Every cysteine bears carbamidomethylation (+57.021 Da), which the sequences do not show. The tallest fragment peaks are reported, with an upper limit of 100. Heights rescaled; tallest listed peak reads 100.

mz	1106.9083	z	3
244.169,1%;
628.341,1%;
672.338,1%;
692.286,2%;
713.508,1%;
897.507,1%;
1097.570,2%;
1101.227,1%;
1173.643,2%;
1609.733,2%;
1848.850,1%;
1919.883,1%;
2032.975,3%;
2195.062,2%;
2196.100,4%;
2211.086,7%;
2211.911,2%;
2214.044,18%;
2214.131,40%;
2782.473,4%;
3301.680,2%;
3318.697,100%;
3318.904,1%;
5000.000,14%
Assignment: (ac)-AYM(ox)LPHLHNGWQVDQAILSEEDKVVVIR
Assignment confidence: uncertain, 60%
Also possible: another sequence or form, uncertain, 40%
Interpreted peaks: 713.508: y6, 1101.227: precursor-17^3, 1173.643: y10, 1848.850: b15, 1919.883: b16, 2032.975: b17, 2782.473: y24, 3318.697: precursor

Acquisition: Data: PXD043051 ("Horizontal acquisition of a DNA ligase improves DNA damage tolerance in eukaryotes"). Origin (species): Adineta vaga. Sample conditions: material: whole animal soluble protein extract. Proteins were subjected to digestion with trypsin. MS used: timsTOF Pro.